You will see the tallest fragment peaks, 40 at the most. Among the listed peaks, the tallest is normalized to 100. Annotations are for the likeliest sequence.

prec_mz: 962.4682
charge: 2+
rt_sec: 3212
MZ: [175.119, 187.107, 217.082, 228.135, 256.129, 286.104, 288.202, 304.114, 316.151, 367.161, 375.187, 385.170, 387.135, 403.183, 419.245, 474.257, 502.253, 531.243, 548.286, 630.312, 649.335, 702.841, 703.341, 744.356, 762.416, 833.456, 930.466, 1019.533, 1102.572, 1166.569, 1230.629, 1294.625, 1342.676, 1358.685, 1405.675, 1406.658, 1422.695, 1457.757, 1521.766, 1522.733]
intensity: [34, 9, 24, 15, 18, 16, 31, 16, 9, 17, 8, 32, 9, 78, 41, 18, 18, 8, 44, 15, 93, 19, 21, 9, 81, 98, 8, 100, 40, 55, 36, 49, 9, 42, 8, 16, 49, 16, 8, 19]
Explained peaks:
m/z 175.119: y1 +R
m/z 288.202: y2 +I
m/z 419.245: y3 +M
m/z 548.286: y4 +E
m/z 649.335: y5 +T
m/z 762.416: y6 +L
m/z 833.456: y7 +A
m/z 1019.533: y8 +W
m/z 1166.569: y9 +M[Oxidation]
m/z 1294.625: y10 +Q
m/z 1422.695: y11 +Q
m/z 1521.766: y12 +V
m/z 187.107: b2 +VS
m/z 403.183: b4 +SE
m/z 502.253: b5 +V
m/z 630.312: b6 +Q
m/z 1102.572: y9-CH4SO
m/z 1230.629: y10-CH4SO
m/z 1358.685: y11-CH4SO
m/z 1405.675: y11-NH3
m/z 702.841: y11-H2O++
m/z 703.341: y11-NH3++
m/z 1457.757: y12-CH4SO
m/z 256.129: b3-H2O
m/z 385.170: b4-H2O
m/z 375.187: a4
m/z 474.257: a5
m/z 930.466: precursor-CH4SO++
m/z 217.082: SE internal
m/z 228.135: VQ internal
m/z 286.104: SSE-H2O internal
m/z 304.114: SSE internal
m/z 316.151: SEV internal
Candidate peptides:
1) VSSEVQQM[Oxidation]WALTEMIR | 0.99
PTMs: oxidation on M8 | Elemental formula: C82H134N22O27S2 | Calculated mass: 1922.9230 Da | Backbone bonds with an ion: 13 of 15 | Protein's organism: Homo sapiens | Order taken from the database: V1-S2, S3-E4

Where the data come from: Taxonomy: Homo sapiens. Proteins were proteolysed with trypsin. Fragmentation technique: HCD.